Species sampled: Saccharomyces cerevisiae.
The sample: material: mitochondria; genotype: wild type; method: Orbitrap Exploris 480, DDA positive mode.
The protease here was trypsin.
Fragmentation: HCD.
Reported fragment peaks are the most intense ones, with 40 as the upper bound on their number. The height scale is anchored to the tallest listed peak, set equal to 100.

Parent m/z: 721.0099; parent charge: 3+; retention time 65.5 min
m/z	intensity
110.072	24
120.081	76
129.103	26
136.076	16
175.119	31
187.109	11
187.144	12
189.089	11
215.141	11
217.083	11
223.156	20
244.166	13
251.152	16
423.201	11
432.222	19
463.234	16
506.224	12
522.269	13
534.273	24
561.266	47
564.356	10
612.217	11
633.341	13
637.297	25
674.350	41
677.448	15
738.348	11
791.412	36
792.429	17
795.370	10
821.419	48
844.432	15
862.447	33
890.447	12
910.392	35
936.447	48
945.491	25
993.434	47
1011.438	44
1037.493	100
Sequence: HIGDVDTGDTITDFLEQER
Conf.: 0.99
Mass error: +5.0 ppm | Cleavages seen: 15 of 18 | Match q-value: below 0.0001 | Source protein: Ribosome-releasing factor 2, mitochondrial (MEF2, P39677) | Location: 70-88 | Protein's organism: Saccharomyces cerevisiae | Stretches of unproven order: H1-I2, G3-D4, Q17-E18
Peaks accounted for:
- 110.07: H immonium
- 120.08: F immonium
- 175.12: y1
- 187.14: internal TI-CO
- 189.09: internal DT-CO
- 215.14: internal TI
- 217.08: internal DT
- 223.16: a2
- 251.15: b2
- 423.20: b4
- 432.22: y3
- 506.22: b10++
- 522.27: b5
- 561.27: y4
- 637.30: b6
- 674.35: y5
- 738.35: b7
- 795.37: b8
- 821.42: y6
- 910.39: b9
- 936.45: y7
- 993.43: b10-H2O
- 1011.44: b10
- 1037.49: y8